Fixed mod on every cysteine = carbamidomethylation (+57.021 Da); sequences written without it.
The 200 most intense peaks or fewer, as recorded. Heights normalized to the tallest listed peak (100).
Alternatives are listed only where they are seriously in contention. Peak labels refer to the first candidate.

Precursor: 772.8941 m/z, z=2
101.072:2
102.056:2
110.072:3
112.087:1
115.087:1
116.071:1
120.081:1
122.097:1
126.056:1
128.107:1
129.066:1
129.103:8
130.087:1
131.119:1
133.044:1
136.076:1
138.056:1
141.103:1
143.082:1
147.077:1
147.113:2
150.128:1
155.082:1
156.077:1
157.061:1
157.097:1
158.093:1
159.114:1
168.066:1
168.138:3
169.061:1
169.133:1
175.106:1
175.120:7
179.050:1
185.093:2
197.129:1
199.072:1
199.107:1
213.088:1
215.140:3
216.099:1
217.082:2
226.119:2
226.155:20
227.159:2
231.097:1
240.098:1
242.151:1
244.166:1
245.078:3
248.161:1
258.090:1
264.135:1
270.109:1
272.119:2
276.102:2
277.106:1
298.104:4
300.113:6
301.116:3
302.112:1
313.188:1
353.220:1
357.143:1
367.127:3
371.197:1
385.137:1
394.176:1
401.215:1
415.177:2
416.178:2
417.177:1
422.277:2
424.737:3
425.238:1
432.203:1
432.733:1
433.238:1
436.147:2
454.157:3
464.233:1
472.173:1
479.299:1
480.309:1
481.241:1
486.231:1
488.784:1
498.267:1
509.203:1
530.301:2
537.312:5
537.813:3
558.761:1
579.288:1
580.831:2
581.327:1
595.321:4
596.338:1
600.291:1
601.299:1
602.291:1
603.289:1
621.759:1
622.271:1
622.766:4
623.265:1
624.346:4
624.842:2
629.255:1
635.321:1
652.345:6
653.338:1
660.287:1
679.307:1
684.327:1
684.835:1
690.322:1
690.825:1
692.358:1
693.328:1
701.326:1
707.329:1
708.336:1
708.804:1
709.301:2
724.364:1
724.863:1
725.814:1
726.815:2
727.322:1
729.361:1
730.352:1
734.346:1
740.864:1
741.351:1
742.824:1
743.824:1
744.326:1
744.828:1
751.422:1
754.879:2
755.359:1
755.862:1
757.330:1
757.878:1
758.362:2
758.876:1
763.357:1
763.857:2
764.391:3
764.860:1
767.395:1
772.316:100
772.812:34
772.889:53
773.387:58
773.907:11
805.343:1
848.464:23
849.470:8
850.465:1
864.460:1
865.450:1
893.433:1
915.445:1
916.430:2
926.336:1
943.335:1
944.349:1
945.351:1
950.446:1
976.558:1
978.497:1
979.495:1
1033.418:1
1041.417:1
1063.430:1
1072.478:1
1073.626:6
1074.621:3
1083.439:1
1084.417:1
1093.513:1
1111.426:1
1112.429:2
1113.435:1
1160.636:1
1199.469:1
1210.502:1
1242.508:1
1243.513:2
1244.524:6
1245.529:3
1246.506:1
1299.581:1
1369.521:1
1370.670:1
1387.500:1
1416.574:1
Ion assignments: y1 +R (175.12) | y3 +PE (401.22) | y4 +P (498.27) | y5 +P (595.32) | y6 +G (652.35) | y7 +V (751.42) | y8 +P (848.46) | y8++ (424.74) | y9 +K (976.56) | y9++ (488.78) | y10 +P (1073.63) | y10++ (537.31) | y11 +S (1160.64) | y11++ (580.83) | y12++ +S (624.35) | b2 +AN(-nh3) (169.06) | b3 +E (298.10) | b4 +S (385.14) | b5 +S (472.17) | b9 (893.43) | b14 (1370.67) | y1-NH3 (158.09) | y4-NH3 (481.24) | y6-NH3 (635.32) | b4-H2O (367.13) | b5-H2O (454.16) | b7-H2O (679.31) | a3 (270.11) | a4 (357.14) | a9 (865.45) | prec++ (772.89) | internal SPK (313.19) | internal PKPV (422.28) | internal PKPVG (479.30) | immonium E (102.06) | immonium R-NH3 (112.09) | y8++ 13C (425.24) | y10++ 13C (537.81) | y11++ 13C (581.33) | y12++ 13C (624.84) | prec++ 13C (773.39) | y8 13C (849.47) | y10 13C (1074.62)
First choice: AN(-nh3)ESSPKPVGPPPER
Probability: 0.75
Observed mass: 1543.774 Da

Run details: Source species: Homo sapiens. The proteins had been digested by trypsin. Spectra were acquired by HCD fragmentation; the instrument was Q Exactive.